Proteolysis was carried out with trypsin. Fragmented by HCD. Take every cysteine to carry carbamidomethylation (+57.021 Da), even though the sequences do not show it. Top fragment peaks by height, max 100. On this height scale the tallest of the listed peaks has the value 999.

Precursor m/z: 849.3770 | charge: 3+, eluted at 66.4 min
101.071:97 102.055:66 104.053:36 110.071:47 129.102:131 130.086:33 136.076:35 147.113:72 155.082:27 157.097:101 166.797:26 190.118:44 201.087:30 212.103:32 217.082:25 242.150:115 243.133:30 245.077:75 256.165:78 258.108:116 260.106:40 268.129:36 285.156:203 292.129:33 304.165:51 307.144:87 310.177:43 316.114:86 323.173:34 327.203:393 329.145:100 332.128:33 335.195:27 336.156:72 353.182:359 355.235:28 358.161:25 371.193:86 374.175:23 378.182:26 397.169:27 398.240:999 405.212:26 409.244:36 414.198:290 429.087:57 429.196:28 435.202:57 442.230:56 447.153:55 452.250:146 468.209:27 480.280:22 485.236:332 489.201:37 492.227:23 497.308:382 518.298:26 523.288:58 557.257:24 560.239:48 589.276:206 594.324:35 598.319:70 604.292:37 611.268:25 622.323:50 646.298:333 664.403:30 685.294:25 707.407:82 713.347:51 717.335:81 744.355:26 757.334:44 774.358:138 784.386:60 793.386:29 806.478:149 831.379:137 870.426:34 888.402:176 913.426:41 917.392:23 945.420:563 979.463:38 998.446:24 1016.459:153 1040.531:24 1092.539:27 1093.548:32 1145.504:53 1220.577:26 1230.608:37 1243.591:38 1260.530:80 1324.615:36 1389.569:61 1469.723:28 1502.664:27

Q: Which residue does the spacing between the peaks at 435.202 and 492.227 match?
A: Spacing 57.025 -> glycine (G), residue mass 57.021.

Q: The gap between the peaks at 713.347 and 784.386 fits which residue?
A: Observed difference: 71.039. Matching residue: alanine (A). Residue mass: 71.037.

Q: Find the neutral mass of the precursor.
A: 2545.109 Da, where the mass equals 3 times (m/z − 1.00728).

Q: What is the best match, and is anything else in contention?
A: [+43.0058]-LQEALDAEMLEDEAGGGGAGPGGACK
Conf.: 99%

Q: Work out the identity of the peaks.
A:
imm Q: 101.071
imm E: 102.055
imm M: 104.053
a1: 129.102
y1-NH3: 130.086
y1: 147.113
int GP: 155.082
b1: 157.097
int EA: 201.087
int GPG: 212.103
int ED-CO: 217.082
int LE: 243.133
int ED: 245.077
int QE: 258.108
b2-NH3: 268.129
b2: 285.156
y2: 307.144
int DAE: 316.114
int QEA: 329.145
int AEM: 332.128
int LED: 358.161
int ALDA: 371.193
int EML: 374.175
y3: 378.182
b3-NH3: 397.169
b3: 414.198
int EALD: 429.196
y4: 435.202
int QEAL: 442.230
int DAEM: 447.153
b4-NH3: 468.209
b4: 485.236
int MLED: 489.201
y5: 492.227
y6: 589.276
b5: 598.319
y7: 646.298
b6: 713.347
y8: 717.335
y9-NH3: 757.334
y9: 774.358
b7: 784.386
y10: 831.379
y11: 888.402
b8: 913.426
y20²⁺: 917.392
y12: 945.420
y13: 1016.459
y14: 1145.504
y15: 1260.530
y16: 1389.569
y17: 1502.664

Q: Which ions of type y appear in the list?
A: y1, y2, y3, y4, y5, y6, y7, y8, y9, y10, y11, y12, y13, y14, y15, y16, y17 and y20.

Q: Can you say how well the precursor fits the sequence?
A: The m/z should be 849.3760 in theory, so the error is +1.2 ppm.

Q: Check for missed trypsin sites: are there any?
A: The peptide contains none.